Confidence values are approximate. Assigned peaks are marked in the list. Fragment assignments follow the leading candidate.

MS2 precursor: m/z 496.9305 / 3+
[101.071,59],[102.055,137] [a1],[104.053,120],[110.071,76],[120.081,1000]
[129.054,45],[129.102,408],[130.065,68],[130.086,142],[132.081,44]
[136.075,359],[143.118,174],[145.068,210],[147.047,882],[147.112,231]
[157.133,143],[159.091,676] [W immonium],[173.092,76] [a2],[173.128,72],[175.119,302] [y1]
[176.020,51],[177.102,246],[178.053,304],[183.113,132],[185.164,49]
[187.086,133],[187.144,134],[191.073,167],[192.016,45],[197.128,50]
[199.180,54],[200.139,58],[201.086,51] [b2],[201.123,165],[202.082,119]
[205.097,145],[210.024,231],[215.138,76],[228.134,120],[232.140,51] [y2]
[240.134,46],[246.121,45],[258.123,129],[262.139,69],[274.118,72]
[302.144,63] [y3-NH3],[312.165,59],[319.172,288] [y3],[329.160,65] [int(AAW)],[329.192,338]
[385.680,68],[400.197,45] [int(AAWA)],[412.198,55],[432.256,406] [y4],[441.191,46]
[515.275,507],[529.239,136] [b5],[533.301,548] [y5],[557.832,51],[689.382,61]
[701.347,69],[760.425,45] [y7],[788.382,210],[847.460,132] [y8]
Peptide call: EAAWAISNLTISGR, very strong, 99%
Mass error: -2.4 ppm
Matched intensity: 27%
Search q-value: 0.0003
Observed mass: 1487.770 Da
Stretches of unproven order: E1-A2, A3-A5, N8-L9

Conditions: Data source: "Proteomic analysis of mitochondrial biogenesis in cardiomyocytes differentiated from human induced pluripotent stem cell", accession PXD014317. The study covers Homo sapiens and Mus musculus. Sample conditions: material: iPSC-derived cardiomyocytes; time: day 13 of differentiation; extract: mitochondria-enriched protein extract. Proteolysis: trypsin. The spectra were recorded on Q Exactive.